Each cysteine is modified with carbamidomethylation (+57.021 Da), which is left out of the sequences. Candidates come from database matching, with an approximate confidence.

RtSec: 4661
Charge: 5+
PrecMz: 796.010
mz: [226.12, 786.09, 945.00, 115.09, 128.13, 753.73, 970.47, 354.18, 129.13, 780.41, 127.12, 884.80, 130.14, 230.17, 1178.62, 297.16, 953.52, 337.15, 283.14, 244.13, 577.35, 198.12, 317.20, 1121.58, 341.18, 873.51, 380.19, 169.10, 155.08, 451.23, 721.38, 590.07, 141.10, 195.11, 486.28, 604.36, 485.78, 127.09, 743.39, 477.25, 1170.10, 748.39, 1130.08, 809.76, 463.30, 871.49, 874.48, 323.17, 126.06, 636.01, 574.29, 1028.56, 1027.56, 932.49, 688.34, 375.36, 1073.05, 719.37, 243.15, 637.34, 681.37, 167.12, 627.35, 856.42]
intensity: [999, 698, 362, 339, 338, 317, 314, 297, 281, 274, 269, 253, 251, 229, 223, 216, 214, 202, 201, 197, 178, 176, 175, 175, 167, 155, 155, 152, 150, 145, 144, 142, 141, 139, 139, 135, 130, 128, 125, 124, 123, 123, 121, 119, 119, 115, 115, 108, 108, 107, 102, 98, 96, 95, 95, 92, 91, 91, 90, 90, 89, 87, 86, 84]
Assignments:
int(GP-CO): 127.09
int(PA-CO): 141.10
int(GP): 155.08
int(PP-CO): 167.12
int(PA): 169.10
int(PP): 195.11
a2: 198.12
b2: 226.12
y2: 244.13
b3: 283.14
int(PQA): 297.16
y3-H2O: 323.17
y3: 341.18
int(PQQ): 354.18
b4: 380.19
int(PQQP): 451.23
b5: 477.25
y18+++: 636.01
y12++: 637.34
y6: 681.37
y21+++: 721.38
y22+++: 753.73
y23+++: 786.09
y24+++: 809.76
y26+++: 884.80
y18-NH3++: 945.00
y18++: 953.52
b11: 970.47
y21-NH3++: 1073.05
y22-NH3++: 1121.58
y23++: 1178.62
Possible peptides:
#1 PQGPPPPAGGNPQQPQAPPAGQPQGPPRPPQGGRPSRPPQ isolated at M+1 [likely]
Measured neutral mass: 3975.014 Da (M+1 peak)

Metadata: Species sampled: Homo sapiens. Induced sputum cell-free supernatant, tryptic digest, TMT isobaric labelling of matched samples per set, LC-MS/MS on Q Exactive with fast and sensitive acquisition methods. Recorded for this sample: material: induced sputum supernatant. Fragmentation was done with HCD.